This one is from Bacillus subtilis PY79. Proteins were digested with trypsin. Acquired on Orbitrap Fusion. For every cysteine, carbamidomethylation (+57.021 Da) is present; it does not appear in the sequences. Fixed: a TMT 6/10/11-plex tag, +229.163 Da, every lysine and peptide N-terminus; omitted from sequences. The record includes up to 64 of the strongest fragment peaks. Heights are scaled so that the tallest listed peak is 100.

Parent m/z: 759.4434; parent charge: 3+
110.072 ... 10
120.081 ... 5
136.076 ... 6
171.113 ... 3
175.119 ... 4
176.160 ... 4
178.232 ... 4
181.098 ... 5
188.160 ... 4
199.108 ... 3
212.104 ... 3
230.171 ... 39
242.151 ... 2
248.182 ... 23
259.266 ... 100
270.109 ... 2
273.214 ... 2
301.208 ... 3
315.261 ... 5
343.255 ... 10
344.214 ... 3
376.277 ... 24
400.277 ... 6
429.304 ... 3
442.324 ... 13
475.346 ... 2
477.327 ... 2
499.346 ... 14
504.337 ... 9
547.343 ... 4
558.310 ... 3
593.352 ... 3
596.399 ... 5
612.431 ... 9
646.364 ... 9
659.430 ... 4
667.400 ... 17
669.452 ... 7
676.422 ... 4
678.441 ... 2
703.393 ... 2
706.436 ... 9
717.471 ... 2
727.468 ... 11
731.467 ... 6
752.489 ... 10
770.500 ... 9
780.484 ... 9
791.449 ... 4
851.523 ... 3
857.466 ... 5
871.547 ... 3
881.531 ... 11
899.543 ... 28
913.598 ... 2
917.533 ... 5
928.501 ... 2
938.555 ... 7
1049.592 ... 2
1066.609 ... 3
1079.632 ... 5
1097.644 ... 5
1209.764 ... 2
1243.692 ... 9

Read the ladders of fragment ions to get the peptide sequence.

The precursor appears at m/z 759.4434 with charge 3+; its neutral mass is 2275.308 Da.

The y series goes from the C-terminus, and its starting value is water plus a proton (19.018):
y1 376.277: +357.259 = K(+229.16)
y2 504.337: +128.060 = Q
y3 667.400: +163.063 = Y
y4 780.484: +113.084 = L/I
y5 851.523: +71.039 = A
y6 938.555: +87.032 = S
y7 1066.609: +128.054 = Q
Beyond the last y ion, up to the whole peptide (MH+): 1209.71 = a stretch of undetermined residues

Starting from a proton (1.007), the b series reads from the N-terminus:
b1 301.208: +300.201 = A with the terminal +229.16
b2 400.277: +99.069 = V
b3 499.346: +99.069 = V
b4 612.431: +113.085 = L/I
b5 669.452: +57.021 = G
b6 770.500: +101.048 = T
b7 899.543: +129.043 = E
b9 1097.644: +198.101 = perhaps P + T (order unknown)

Across the two ladders, b 1097.644 to the complement of y 1066.609: 113.07 = L/I

Combined: AVVLGTE<gap 198.101>LQSALYQK. These steps give only the mass of each gap. L is written for L/I.

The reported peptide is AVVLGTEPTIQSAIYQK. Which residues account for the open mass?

198.101 = PT (calculated 198.100)
Its calculated mass is 2275.319 Da, and the precursor gives 2275.308.

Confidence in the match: confident, 99%
Peak assignments: immonium Y 136.076 | cleaved tag 230.171 | a1 273.214 | b1 301.208 | y1 376.277 | b2 400.277 | b3 499.346 | y2 504.337 | b4 612.431 | y3 667.400 | b5 669.452 | b6-H2O 752.489 | b6 770.500 | y4 780.484 | y5 851.523 | a7 871.547 | b7-H2O 881.531 | b7 899.543 | y6 938.555 | y7-NH3 1049.592 | y7 1066.609 | b9-H2O 1079.632 | b9 1097.644